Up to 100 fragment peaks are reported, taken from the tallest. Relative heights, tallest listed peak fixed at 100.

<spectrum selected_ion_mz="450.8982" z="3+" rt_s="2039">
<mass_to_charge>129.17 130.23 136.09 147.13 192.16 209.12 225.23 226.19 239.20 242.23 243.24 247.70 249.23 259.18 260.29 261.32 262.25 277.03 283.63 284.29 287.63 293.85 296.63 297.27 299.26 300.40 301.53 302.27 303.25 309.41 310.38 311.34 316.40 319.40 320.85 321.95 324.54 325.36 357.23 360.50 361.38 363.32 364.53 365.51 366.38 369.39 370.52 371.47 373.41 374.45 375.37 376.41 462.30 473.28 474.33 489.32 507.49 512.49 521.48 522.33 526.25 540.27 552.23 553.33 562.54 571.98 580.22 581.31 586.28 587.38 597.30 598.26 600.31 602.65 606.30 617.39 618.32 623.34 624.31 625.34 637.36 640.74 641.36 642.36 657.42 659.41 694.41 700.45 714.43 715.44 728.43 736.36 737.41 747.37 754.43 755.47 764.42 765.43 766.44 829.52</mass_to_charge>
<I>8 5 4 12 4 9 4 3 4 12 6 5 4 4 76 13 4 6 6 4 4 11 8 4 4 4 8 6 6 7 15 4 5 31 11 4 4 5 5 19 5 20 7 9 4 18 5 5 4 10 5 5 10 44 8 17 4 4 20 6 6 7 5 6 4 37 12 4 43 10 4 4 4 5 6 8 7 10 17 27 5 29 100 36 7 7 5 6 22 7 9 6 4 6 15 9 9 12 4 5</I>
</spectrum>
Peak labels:
* 129.17 = y1-H2O
* 136.09 = imm Y
* 147.13 = y1
* 209.12 = b2
* 293.85 = y4++ or b9+++
* 310.38 = b6-H2O++ or y2
* 319.40 = b6++
* 374.45 = b8-H2O++
* 473.28 = y3
* 474.33 = y3 isotope
* 521.48 = b10++
* 571.98 = y10++
* 586.28 = y4
* 587.38 = y4 isotope
* 637.36 = b6
* 640.74 = y11++
* 657.42 = y5
* 694.41 = b7
* 714.43 = y6
* 715.44 = y6 isotope
* 765.43 = b8
* 766.44 = b8 isotope
* 829.52 = y7
Best match: AHK[Carbamidomethyl]GADGALYYK, likely
Observed mass: 1349.673 Da

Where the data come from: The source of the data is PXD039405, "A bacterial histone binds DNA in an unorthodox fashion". Recorded for this sample: organism: Bdellovibrio bacteriovorus; material: cells; extract: sucrose gradient top fraction (soluble cytosolic proteins); method: LTQ Orbitrap Velos, CID, 120 min stepped gradient. Enzymatic digestion was performed using trypsin. Fragmentation by CID. Expect fragment mass errors of up to 0.5 m/z.